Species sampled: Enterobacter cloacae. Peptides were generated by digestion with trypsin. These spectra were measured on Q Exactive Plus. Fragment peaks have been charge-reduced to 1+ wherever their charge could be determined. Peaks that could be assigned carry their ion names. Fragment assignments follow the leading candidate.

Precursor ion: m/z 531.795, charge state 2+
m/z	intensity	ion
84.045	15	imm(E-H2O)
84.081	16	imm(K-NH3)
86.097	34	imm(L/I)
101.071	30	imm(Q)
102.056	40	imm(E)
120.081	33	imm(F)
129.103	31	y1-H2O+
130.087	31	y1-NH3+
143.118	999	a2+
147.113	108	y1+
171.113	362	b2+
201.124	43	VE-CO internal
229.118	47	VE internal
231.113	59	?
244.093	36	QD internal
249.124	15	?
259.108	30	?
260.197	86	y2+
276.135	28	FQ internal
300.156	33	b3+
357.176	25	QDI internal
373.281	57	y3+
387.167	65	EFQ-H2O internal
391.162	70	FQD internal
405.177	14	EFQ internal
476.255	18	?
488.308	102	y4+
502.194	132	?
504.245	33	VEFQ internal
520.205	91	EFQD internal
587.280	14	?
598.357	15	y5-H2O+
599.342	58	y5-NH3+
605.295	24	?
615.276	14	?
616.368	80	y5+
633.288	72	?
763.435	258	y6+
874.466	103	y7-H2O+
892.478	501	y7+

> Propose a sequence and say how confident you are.
AVEFQDILK
Probability correct: 0.99
Alternative assignments: -

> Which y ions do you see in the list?
y1, y2, y3, y4, y5, y6 and y7.

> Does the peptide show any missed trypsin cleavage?
There are none.

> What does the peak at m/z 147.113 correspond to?
m/z 147.113: y1+, the last residue (K), charge 1+.

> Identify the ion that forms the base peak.
The ion a2+ accounts for m/z 143.118: the first 2 residues (AV), charge 1+, minus CO.